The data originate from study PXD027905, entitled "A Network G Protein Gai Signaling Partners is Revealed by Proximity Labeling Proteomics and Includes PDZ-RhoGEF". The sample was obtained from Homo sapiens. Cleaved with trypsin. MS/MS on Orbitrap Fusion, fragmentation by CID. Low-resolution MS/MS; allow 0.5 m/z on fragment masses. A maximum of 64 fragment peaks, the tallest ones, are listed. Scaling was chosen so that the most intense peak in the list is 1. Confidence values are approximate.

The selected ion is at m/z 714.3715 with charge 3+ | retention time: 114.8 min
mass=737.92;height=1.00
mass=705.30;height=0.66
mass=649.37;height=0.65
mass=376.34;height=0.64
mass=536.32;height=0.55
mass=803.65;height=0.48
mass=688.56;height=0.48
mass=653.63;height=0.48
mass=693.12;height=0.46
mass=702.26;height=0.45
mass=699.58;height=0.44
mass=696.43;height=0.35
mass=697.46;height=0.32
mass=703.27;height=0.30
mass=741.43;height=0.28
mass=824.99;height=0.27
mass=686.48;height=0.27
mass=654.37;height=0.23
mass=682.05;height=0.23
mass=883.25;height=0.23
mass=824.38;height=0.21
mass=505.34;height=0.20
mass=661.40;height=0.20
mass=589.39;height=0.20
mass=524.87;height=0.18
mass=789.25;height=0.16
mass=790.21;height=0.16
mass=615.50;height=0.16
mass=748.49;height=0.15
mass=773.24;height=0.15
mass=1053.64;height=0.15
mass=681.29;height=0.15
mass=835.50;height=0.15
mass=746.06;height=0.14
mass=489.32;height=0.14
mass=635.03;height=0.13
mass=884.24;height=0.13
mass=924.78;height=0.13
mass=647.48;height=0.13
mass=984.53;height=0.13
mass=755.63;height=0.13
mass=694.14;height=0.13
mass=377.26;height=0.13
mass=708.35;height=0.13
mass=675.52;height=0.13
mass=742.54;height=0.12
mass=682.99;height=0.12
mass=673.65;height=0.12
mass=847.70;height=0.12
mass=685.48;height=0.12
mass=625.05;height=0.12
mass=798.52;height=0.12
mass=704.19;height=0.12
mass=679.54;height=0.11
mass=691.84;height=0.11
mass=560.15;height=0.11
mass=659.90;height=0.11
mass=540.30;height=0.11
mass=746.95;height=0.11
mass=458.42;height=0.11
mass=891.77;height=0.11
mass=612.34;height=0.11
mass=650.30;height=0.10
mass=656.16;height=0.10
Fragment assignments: {"y1+": 376.34, "y2+": 536.32, "y3+": 649.37, "y4+": 748.49, "y5+": 835.50, "b2+": 540.30, "b6++": 524.87, "b11++": 803.65, "b9-H2O++": 688.56, "b10-H2O++": 737.92, "b7++ or y12+++": 589.39, "b8++ or b3+": 653.63, "y12++ or b12++": 883.25, "y3+ isotope": 650.30}
Best candidate: [TMT6plex]-FYIHEEEESVLC[Carbamidomethyl]K[TMT6plex]
Match confidence: 0.99
Other contenders: none
Mods: a TMT 6/10/11-plex tag on the N-terminus, carbamidomethylation on C12 and a TMT 6/10/11-plex tag on K13; Elemental formula: C91[13C]8H151N19[15N]2O29S; Monoisotopic mass: 2140.0916 Da; Precursor mass error: +0.5 ppm; Matched intensity: 37%; Bonds covered: 7 of 12; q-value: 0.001; Source protein: Protein TASOR (TASOR, Q9UK61); Position in protein: 1234-1246; Precursor neutral mass: 2140.093 Da; Order taken from the database: F1-Y2, I3-E6